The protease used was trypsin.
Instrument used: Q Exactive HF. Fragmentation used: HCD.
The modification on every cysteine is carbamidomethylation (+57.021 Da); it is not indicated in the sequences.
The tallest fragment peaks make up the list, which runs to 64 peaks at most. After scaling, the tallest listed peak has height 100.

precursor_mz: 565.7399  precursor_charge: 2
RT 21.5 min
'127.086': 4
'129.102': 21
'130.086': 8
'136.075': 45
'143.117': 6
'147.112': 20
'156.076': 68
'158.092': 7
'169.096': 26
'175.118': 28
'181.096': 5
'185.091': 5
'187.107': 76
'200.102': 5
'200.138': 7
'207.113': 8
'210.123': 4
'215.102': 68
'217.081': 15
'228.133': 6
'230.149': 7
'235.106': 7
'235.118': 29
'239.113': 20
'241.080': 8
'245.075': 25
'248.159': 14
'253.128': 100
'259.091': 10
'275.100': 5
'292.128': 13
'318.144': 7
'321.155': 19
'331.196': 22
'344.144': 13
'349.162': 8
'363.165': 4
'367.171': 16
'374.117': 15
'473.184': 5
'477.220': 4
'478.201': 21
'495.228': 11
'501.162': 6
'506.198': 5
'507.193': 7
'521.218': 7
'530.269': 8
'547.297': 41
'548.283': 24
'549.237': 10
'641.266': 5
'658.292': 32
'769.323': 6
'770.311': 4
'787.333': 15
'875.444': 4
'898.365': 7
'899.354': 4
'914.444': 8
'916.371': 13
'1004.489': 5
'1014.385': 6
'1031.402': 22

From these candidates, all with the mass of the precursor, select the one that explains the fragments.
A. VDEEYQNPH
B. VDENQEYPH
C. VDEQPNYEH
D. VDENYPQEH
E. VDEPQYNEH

Choice A, VDEEYQNPH.

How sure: very strong
Ions assigned:
- imm. Y, 136.075
- y1, 156.076
- a2, 187.107
- b2, 215.102
- DE-28 internal, 217.081
- y2-18, 235.118
- EE-18 internal, 241.080
- DE internal, 245.075
- y2, 253.128
- EE internal, 259.091
- YQ internal, 292.128
- b3, 344.144
- y3-18, 349.162
- y3, 367.171
- DEE internal, 374.117
- b4, 473.184
- y4-18, 477.220
- y4-17, 478.201
- y4, 495.228
- y5-17, 641.266
- y5, 658.292
- y6-18, 769.323
- y6-17, 770.311
- y6, 787.333
- y7-18, 898.365
- y7-17, 899.354
- y7, 916.371
- y8, 1031.402